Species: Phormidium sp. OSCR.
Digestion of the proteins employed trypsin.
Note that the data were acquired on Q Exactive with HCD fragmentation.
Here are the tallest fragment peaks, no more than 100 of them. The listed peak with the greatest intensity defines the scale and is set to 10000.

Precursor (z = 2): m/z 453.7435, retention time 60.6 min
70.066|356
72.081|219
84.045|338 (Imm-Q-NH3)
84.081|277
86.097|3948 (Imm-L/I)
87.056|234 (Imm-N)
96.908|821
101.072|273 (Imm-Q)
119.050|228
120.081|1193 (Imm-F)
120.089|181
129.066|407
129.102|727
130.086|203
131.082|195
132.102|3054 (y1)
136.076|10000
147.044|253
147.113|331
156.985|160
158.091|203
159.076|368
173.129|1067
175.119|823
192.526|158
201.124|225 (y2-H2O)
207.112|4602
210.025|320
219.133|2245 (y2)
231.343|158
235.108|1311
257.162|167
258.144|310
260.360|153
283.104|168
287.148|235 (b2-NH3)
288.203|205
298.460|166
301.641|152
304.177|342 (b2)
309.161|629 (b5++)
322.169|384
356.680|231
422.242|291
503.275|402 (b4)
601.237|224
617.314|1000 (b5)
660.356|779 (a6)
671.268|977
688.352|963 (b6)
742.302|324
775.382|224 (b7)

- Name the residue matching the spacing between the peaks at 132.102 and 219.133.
  The gap comes to 87.031. The residue that fits is serine (S), residue mass 87.032.

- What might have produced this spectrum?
  FRQANASL
Probability: 98%

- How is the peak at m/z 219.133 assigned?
  Ion: y2. m/z: 219.133. Corresponds to the last 2 residues (SL), charge 1+.